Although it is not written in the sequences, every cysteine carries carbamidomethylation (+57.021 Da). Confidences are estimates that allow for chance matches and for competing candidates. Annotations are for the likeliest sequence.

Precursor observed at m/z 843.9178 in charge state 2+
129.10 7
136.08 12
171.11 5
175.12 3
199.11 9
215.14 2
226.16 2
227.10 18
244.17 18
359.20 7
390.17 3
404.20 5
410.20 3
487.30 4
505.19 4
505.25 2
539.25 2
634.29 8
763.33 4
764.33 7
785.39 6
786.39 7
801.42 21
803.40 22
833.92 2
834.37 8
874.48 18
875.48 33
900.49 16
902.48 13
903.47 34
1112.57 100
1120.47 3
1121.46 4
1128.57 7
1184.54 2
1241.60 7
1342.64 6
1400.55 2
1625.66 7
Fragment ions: y1 +R 175.12, y5 487.30, y8 +GQE 801.42, y9 +V 900.49, y11 +PD 1112.57, y12 +E 1241.60, y13 +T 1342.64, b2 +LG 171.11
Top hit: LGSSTEPDVGQEGAALR
Assignment confidence: secure, 99%
PTMs: none | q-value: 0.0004 | Order not fixed by the main ion series: L1-G2, P7-D8, G10-E12, G13-L16

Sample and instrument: The sample material stems from Trypanosoma brucei. Experimental condition: material: cells; time: bloodstream form. Digest: trypsin. For these measurements the instrument was Q Exactive. Fragment m/z values are singly charged equivalents where a charge could be assigned, and as recorded otherwise.